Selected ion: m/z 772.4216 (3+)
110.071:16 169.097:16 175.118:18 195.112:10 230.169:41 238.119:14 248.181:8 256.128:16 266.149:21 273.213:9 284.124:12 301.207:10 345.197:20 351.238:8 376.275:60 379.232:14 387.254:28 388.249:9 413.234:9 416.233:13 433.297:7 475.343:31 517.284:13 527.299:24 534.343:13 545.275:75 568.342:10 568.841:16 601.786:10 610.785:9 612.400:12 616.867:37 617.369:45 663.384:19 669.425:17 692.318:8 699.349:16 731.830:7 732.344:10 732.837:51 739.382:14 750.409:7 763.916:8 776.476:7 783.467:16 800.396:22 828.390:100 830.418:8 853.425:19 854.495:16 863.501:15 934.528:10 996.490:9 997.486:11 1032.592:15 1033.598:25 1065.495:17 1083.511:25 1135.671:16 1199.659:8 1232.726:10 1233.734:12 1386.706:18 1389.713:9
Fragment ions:
- y1, 376.275
- y2, 475.343
- y3, 612.400
- y4, 669.425
- y5, 783.467
- y6, 854.495
- y9, 1135.671
- y9++, 568.342
- y10, 1232.726
- y10++, 616.867
- b1, 345.197
- b2, 416.233
- b3, 545.275
- b5, 699.349
- b6, 828.390
- b8, 996.490
- b9, 1083.511
- b9-H2O, 1065.495
- a3, 517.284
- a6, 800.396
- internal PA, 169.097
- internal PP, 195.112
- internal PAS-H2O, 238.119
- internal PAS, 256.128
- internal PPA, 266.149
- internal EPG, 284.124
- internal PPAL, 379.232
- immonium H, 110.071
- intact tag, 230.169
- y10++ M+1, 617.369
- b8 M+1, 997.486
- y10 M+1, 1233.734
Proposed peptides:
#1 [+229.1629]-DAEPGEPASPPALANGHVK[+229.1629]	0.90
Chemical formula: C96[13C]8H165N25[15N]2O32 | Monoisotopic mass: 2314.2323 Da | Precursor error: +4.6 ppm | Cleavages seen: 14 of 18 | Protein: Transmembrane protein 229B (TMEM229B, Q8BFQ2) | Position in protein: 147-165 | Species: Mus musculus | Precursor neutral mass: 2314.243 Da

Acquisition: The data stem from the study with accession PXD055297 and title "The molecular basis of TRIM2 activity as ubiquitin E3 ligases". The study covers Homo sapiens and Mus musculus. Sample details: method: TMT isobaric labelling, high pH reversed-phase fractionation, nanoLC-MS/MS DDA; fraction: fraction 7. Digestion was done with trypsin. The spectra were recorded with HCD fragmentation.